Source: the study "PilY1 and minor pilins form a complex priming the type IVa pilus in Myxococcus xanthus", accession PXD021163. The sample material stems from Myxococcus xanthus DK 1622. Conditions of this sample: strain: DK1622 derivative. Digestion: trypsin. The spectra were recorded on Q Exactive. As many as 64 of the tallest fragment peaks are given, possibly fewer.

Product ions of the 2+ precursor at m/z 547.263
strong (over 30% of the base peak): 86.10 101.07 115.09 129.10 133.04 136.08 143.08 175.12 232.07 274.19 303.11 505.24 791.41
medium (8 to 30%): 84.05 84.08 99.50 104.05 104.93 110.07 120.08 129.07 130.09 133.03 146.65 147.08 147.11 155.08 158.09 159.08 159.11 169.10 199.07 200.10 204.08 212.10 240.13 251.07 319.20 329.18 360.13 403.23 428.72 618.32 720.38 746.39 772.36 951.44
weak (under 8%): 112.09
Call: AAC[Carbamidomethyl]AQC[Carbamidomethyl]LATK - secure
Molecular formula: C43H76N14O15S2; Explained intensity: 51%; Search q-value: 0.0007; From protein: Uncharacterized protein (MXAN_1365, Q1DCK1); Residues: 189-198; Protein's organism: Myxococcus xanthus; Order not fixed by the main ion series: Q5-L7, A8-T9
Peak assignments: 147.11 [y1 +K], 319.20 [y3 +AT], 720.38 [y6 +QC[Carbamidomethyl]L], 791.41 [y7 +A], 951.44 [y8 +C[Carbamidomethyl]], 143.08 [b2 +AA], 303.11 [b3 +C[Carbamidomethyl]], 129.10 [y1-H2O], 130.09 [y1-NH3], 115.09 [a2], 360.13 [int. C[Carbamidomethyl]AQ], 84.05 [imm(Q-NH3)], 84.08 [imm(K-NH3)], 86.10 [imm(L/I)], 101.07 [imm(Q)], 133.04 [imm(C(cam))]